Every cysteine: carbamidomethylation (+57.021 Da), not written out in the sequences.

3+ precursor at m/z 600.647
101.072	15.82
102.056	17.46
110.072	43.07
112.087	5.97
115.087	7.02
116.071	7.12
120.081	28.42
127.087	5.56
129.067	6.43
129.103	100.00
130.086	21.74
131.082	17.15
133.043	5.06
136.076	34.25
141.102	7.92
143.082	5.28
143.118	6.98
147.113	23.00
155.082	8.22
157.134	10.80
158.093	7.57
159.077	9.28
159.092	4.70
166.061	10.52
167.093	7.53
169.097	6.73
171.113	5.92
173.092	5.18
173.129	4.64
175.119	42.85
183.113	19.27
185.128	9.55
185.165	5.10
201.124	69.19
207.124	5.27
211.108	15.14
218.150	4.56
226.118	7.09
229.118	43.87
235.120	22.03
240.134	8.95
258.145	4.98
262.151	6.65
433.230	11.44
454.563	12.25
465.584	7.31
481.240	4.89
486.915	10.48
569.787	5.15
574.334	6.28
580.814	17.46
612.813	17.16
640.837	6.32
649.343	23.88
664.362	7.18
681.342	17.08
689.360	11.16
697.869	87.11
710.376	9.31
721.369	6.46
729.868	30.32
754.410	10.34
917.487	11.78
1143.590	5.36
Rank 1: EVIPHSRPYM[+15.9949]ASLQR
Posterior probability: 99%
Modifications: oxidation on M10
Chemical formula: C78H126N24O23S
Calculated monoisotopic mass: 1798.9148 Da
Share of listed intensity explained: 51%
Taxon: Homo sapiens
Neutral mass: 1798.919 Da
Stretches of unproven order: E1-V2, S6-Y9, A11-Q14
Annotated peaks:
697.869 → y12-CH4SO 2+
201.124 → a2
229.118 → b2
110.072 → Imm-H
175.119 → y1
136.076 → Imm-Y
729.868 → y12 2+
649.343 → y11-CH4SO 2+
102.056 → a1
580.814 → y10-CH4SO 2+
612.813 → y10 2+
681.342 → y11 2+
101.072 → Imm-Q
211.108 → b2-H2O
917.487 → y8-CH4SO
486.915 → y12 3+
158.093 → y1-NH3
721.369 → y6
574.334 → y5
112.087 → Imm-R-NH3

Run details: Organism: Homo sapiens. The sample: material: peripheral blood mononuclear cells; treatment: inflammatory stimulation; extract: nuclear proteins; method: Q Exactive LC-MS/MS. The enzyme used for digestion was trypsin. Fragmentation method: HCD.